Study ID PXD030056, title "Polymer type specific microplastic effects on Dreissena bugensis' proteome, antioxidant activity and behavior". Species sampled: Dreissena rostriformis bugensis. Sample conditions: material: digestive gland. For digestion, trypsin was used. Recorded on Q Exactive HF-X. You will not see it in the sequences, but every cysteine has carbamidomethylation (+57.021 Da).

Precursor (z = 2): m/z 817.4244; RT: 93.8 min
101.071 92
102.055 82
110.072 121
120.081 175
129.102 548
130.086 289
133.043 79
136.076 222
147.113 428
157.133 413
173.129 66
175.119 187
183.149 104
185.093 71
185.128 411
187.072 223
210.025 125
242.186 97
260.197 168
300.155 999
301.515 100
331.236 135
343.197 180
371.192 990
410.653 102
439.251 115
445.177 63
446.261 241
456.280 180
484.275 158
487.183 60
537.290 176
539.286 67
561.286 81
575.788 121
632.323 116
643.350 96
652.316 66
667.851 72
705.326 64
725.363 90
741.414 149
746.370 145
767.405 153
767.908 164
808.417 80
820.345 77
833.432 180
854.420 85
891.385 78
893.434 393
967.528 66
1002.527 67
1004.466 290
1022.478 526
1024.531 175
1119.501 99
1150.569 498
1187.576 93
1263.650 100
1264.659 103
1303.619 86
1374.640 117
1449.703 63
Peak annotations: 147.113 (y(1)), 260.197 (y(2)), 331.236 (y(3)), 446.261 (y(4)), 561.286 (y(5)), 632.323 (y(6)), 746.370 (y(7)), 893.434 (y(8)), 1022.478 (y(9)), 1150.569 (y(10)), 575.788 (y(10)++), 1263.650 (y(11)), 667.851 (y(12)++), 1449.703 (y(13)), 725.363 (y(13)++), 185.128 (b(2)), 300.155 (b(3)), 371.192 (b(4)), 484.275 (b(5)), 741.414 (b(7)), 1002.527 (b(9)), 537.290 (b(10)++), 1303.619 (b(12)), 652.316 (b(12)++), 1374.640 (b(13)), 129.102 (y(1)-H2O), 130.086 (y(1)-NH3), 242.186 (y(2)-H2O), 1004.466 (y(9)-H2O), 157.133 (a(2)), 343.197 (a(4)), 456.280 (a(5)), 808.417 (parent-H2O++), 187.072 (DA internal), 102.055 (immonium E), 120.081 (immonium F), 1264.659 (y(11) 13C)
Candidates, best first:
- ALDALKEFNADDAIK: confident
Molecular formula: C72H116N18O25
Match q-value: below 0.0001
Protein: RRM domain-containing protein (DPMN_042834, A0A9D4HZ43)
Order taken from the database: A1-L2